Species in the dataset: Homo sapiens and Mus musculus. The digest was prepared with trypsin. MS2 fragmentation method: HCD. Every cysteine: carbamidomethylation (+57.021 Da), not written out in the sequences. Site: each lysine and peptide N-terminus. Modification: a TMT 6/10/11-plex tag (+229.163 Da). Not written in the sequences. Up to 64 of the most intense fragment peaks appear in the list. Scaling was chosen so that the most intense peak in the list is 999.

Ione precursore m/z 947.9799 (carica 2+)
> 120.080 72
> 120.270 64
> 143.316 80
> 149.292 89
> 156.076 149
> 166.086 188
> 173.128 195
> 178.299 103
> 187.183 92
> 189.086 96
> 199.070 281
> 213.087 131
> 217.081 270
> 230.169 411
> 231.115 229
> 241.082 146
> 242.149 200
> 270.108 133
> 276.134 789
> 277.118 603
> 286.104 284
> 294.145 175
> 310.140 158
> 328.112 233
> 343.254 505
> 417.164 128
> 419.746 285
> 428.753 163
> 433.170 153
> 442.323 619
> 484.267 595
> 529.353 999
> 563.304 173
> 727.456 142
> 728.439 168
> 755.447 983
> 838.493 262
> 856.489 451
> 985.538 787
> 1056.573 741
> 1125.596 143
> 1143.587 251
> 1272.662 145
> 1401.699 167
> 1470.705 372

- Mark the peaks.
  m/z 166.086: y1
m/z 294.145: y2
m/z 343.254: b1
m/z 442.323: b2
m/z 529.353: b3
m/z 755.447: b5
m/z 856.489: b6
m/z 985.538: b7
m/z 1056.573: b8
m/z 1272.662: b10
m/z 1401.699: b11
m/z 276.134: y2-H2O
m/z 277.118: y2-NH3
m/z 838.493: b6-H2O
m/z 1125.596: b9-H2O
m/z 1470.705: b12-H2O
m/z 727.456: a5
m/z 189.086: internal SE-CO
m/z 199.070: internal SE-H2O
m/z 217.081: internal SE
m/z 242.149: internal LQ
m/z 417.164: internal EASE
m/z 120.080: imm(F)
m/z 230.169: cleaved tag

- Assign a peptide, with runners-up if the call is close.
  LVSPETEASEESLQF (99%)

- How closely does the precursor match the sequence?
  +2.2 ppm, based on a calculated m/z of 947.9778.

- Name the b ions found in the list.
  b1, b2, b3, b5, b6, b7, b8, b10 and b11.

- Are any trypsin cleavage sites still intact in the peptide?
  No site was missed.

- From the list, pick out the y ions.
  y1 and y2.